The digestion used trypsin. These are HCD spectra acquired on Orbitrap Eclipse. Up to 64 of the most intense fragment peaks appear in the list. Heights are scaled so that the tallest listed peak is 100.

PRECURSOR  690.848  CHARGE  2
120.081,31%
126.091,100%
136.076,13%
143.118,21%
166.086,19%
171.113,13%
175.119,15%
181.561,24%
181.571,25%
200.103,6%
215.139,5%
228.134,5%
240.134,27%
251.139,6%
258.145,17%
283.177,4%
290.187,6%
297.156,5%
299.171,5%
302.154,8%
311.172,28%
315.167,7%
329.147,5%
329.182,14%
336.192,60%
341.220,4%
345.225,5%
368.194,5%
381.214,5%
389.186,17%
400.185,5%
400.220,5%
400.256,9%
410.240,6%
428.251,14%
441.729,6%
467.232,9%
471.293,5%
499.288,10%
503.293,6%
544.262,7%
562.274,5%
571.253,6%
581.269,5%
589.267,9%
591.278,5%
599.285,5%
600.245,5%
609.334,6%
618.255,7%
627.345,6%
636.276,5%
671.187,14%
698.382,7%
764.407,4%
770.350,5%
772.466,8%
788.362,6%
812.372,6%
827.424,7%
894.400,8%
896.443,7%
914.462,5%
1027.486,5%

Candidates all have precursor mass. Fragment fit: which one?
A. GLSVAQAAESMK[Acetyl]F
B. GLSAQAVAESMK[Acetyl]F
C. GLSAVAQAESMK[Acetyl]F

C, i.e. GLSAVAQAESMK[Acetyl]F.

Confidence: 0.99
Annotated peaks: 166.09 (y1); 336.19 (y2); 467.23 (y3); 562.27 (y10²⁺); 171.11 (b2); 258.15 (b3); 329.18 (b4); 428.25 (b5); 499.29 (b6); 627.35 (b7); 698.38 (b8); 827.42 (b9); 914.46 (b10); 240.13 (b3-H2O); 311.17 (b4-H2O); 410.24 (b5-H2O); 609.33 (b7-H2O); 896.44 (b10-H2O); 1027.49 (b11-H2O); 143.12 (a2); 400.26 (a5); 471.29 (a6); 200.10 (int AQ); 299.17 (int VAQ); 302.15 (int MK[Acetyl]); 329.15 (int QAE); 389.19 (int SMK[Acetyl]); 400.19 (int AQAE); 120.08 (imm(F)); 126.09 (imm(K(ac)-NH3))